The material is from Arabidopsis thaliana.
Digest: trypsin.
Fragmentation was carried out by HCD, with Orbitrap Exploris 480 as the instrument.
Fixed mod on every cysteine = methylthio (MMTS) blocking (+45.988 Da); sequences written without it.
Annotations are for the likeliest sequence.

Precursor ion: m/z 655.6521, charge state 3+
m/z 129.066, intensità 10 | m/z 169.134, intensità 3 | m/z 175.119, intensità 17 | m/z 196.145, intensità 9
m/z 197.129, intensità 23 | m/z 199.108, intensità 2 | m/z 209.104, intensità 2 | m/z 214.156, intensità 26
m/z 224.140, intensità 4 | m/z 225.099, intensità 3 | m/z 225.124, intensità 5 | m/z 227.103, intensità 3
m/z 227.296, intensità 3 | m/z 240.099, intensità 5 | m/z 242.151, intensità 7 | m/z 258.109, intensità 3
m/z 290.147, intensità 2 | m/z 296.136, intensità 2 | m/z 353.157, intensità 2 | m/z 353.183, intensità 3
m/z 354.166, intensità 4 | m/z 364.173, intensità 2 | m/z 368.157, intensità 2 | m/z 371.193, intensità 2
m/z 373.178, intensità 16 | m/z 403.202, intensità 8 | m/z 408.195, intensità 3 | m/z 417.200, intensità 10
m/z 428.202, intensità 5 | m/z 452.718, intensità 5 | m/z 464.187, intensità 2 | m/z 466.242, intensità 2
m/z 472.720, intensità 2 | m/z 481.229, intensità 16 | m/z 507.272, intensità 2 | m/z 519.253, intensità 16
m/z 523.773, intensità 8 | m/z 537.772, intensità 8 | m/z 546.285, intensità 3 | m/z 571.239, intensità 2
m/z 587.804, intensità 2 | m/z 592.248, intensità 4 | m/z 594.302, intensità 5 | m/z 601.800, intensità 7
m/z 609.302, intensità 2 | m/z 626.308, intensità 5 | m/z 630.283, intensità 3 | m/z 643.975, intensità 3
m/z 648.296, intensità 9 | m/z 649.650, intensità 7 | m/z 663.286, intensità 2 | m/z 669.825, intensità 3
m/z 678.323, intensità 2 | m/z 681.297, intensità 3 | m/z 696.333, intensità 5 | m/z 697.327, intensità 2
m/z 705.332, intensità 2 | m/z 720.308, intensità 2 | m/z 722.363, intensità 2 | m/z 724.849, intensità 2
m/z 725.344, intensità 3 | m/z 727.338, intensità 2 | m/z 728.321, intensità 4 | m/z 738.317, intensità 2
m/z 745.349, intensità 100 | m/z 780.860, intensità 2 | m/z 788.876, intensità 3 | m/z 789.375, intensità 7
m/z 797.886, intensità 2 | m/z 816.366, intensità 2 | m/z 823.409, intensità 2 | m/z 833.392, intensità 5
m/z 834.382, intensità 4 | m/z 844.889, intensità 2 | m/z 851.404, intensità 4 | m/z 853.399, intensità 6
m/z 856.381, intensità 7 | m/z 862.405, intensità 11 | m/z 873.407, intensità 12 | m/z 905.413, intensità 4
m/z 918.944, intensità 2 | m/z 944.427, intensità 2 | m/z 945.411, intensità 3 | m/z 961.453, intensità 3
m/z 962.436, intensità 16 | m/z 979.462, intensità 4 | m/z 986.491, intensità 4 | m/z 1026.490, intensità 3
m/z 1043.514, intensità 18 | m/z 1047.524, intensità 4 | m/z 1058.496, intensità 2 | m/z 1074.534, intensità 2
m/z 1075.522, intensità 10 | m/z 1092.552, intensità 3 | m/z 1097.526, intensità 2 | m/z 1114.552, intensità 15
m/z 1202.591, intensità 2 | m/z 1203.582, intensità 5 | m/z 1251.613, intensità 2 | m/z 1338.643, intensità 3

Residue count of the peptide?
Number of residues: 17.

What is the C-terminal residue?
R = arginine.

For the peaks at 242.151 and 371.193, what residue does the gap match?
For a gap of 129.042, the match is glutamate (E), with residue mass 129.043.

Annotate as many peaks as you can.
175.119 -> y1 +R, 290.147 -> y2 +D, 519.253 -> y4 +TQ, 648.296 -> y5 +E, 745.349 -> y6 +P, 373.178 -> y6^2+, 873.407 -> y7 +Q, 986.491 -> y8 +L, 1043.514 -> y9 +G, 1114.552 -> y10 +A, 1251.613 -> y11 +H, 626.308 -> y11^2+, 1338.643 -> y12 +S, 669.825 -> y12^2+, 797.886 -> y14^2+ +QQ, 862.405 -> y15^2+ +E, 918.944 -> y16^2+ +I, 242.151 -> b2 +QI, 371.193 -> b3 +E, 851.404 -> b7, 979.462 -> b9 +AG, 1092.552 -> b10 +L, 630.283 -> y5-18, 727.338 -> y6-18, 728.321 -> y6-17, 364.173 -> y6-18^2+, 856.381 -> y7-17, 428.202 -> y7-18^2+, 1026.490 -> y9-17, 1097.526 -> y10-17, 724.849 -> y13-18^2+, 725.344 -> y13-17^2+, 788.876 -> y14-18^2+, 789.375 -> y14-17^2+, 853.399 -> y15-18^2+, 224.140 -> b2-18, 225.124 -> b2-17, 353.183 -> b3-18, 354.166 -> b3-17, 609.302 -> b5-18, 696.333 -> b6-18, 833.392 -> b7-18, 834.382 -> b7-17, 417.200 -> b7-18^2+, 905.413 -> b8-17, 452.718 -> b8-18^2+, 961.453 -> b9-18, 962.436 -> b9-17, 481.229 -> b9-18^2+, 1074.534 -> b10-18, 1075.522 -> b10-17, 537.772 -> b10-18^2+, 1202.591 -> b11-18, 1203.582 -> b11-17, 601.800 -> b11-18^2+, 214.156 -> a2, 823.409 -> a7, 649.650 -> parent-18^3+, 129.066 -> int(AG), 199.108 -> int(PE-28), 209.104 -> int(HA), 225.099 -> int(SH), 227.103 -> int(PE), 240.099 -> int(EQ-18), 258.109 -> int(EQ), 296.136 -> int(SHA), 353.157 -> int(QSH), 571.239 -> int(PETQD)

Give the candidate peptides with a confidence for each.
{"QIEQQSHAGLQPETQDR": "secure, 99%"}

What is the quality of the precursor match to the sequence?
The calculated m/z equals 655.6522; accordingly, the error equals -0.2 ppm.

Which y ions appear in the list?
y1, y2, y4, y5, y6, y7, y8, y9, y10, y11, y12, y14, y15 and y16.

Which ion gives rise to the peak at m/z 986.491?
The peak at m/z 986.491 is assigned to y8, which represents the last 8 residues (LQPETQDR), charge 1+.

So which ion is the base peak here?
Assignment for m/z 745.349: y6, i.e. the last 6 residues (PETQDR), charge 1+.